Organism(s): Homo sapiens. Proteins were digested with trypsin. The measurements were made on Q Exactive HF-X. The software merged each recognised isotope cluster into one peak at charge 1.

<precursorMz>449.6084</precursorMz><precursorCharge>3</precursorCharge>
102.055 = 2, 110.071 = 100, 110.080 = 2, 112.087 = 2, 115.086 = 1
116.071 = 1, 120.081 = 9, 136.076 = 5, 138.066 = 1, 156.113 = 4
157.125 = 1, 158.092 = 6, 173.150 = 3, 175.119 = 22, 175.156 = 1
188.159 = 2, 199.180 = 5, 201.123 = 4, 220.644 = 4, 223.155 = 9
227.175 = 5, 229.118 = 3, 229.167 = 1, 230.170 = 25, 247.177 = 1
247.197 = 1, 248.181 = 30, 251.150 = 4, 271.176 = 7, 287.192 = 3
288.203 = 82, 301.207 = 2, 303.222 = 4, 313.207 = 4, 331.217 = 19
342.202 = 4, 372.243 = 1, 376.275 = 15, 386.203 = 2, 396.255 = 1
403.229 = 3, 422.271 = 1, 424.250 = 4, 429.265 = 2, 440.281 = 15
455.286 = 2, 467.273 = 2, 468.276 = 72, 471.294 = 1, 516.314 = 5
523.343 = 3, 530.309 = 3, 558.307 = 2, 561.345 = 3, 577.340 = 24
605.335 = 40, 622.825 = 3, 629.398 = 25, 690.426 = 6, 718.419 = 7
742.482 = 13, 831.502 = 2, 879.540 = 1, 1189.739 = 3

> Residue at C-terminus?
R = arginine.

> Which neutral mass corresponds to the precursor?
That works out to 1345.803 Da: (m/z − 1.00728) × 3.

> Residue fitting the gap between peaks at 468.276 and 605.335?
Gap: 137.059 | Match: histidine (H) | Residue mass: 137.059

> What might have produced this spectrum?
#1 [+229.1629]-THHILIDLR - 99%

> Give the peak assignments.
110.071 is immonium H | 112.087 is immonium R-NH3 | 158.092 is y1-NH3 | 175.119 is y1 | 199.180 is internal-IL-CO | 201.123 is internal-ID-CO | 223.155 is internal-HI-CO | 227.175 is internal-IL | 229.118 is internal-ID | 230.170 is whole tag | 251.150 is internal-HI | 271.176 is y2-NH3 | 288.203 is y2 | 303.222 is a1 | 331.217 is b1 | 342.202 is internal-LID | 386.203 is y3-NH3 | 403.229 is y3 | 455.286 is internal-ILID | 468.276 is b2 | 516.314 is y4 | 530.309 is b7 2+ | 577.340 is a3 | 605.335 is b3 | 629.398 is y5 | 690.426 is a4 | 718.419 is b4 | 742.482 is y6 | 831.502 is b5 | 879.540 is y7

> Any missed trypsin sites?
Missed cleavages: none.

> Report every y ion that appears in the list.
y1, y2, y3, y4, y5, y6 and y7.